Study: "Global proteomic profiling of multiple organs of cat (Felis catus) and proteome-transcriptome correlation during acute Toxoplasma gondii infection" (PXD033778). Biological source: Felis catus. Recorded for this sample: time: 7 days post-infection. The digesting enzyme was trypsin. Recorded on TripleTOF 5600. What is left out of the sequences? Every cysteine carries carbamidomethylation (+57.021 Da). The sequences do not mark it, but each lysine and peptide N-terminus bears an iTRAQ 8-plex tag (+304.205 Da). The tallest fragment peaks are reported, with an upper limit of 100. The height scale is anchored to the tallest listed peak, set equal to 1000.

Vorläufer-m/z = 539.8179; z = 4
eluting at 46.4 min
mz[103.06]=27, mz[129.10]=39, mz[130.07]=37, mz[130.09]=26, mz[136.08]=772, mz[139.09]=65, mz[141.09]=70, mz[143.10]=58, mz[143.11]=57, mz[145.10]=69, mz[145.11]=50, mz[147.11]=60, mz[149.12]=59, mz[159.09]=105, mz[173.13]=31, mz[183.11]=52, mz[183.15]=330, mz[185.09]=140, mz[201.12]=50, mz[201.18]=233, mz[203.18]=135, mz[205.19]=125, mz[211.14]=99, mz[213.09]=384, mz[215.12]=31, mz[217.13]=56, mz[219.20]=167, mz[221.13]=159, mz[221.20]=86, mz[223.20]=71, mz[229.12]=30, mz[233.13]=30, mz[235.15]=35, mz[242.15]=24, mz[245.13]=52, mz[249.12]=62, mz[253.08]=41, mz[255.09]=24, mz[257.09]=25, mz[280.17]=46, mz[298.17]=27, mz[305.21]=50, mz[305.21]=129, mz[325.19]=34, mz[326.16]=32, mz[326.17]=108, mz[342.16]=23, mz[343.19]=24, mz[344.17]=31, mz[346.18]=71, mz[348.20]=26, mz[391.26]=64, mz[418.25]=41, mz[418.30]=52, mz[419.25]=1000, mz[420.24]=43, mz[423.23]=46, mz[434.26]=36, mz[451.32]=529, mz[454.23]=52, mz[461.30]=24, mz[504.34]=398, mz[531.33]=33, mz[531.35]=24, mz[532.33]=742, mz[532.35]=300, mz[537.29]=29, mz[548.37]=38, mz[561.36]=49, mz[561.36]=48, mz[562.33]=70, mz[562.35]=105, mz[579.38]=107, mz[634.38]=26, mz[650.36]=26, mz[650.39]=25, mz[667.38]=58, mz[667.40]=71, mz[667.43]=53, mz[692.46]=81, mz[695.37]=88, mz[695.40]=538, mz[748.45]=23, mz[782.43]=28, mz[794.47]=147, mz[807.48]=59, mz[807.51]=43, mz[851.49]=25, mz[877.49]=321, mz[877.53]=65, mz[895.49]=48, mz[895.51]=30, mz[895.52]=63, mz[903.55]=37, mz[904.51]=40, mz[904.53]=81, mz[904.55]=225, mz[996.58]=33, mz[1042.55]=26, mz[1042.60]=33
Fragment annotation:
* 136.08 = imm Y
* 173.13 = int(VT-CO)
* 183.11 = int(VT-H2O)
* 183.15 = int(PI-CO)
* 185.09 = int(PD-CO)
* 201.12 = int(VT)
* 211.14 = int(PI)
* 213.09 = int(PD)
* 221.13 = int(TF-CO)
* 249.12 = int(TF)
* 305.21 = intact tag
* 346.18 = int(TFP)
* 391.26 = a1
* 419.25 = b1
* 423.23 = int(PIPD)
* 451.32 = y1
* 454.23 = int(PDLQ)
* 504.34 = a2
* 532.33 = b2
* 561.36 = y2-H2O
* 562.35 = y2-NH3
* 579.38 = y2
* 667.40 = a3
* 692.46 = y3
* 695.40 = b3
* 794.47 = b4
* 807.48 = y4
* 877.49 = b5-H2O
* 895.52 = b5
* 904.55 = y5
* 1042.60 = b6
Best match: NLYVTFPIPDLQK
Probability: 0.99
Chemical formula: C88[13C]14H162N22[15N]2O26
Precursor error: -3.6 ppm
Explained intensity: 65%
Bonds covered: 11 of 12
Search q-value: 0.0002
Precursor neutral mass: 2155.242 Da
Stretches of unproven order: P7-I8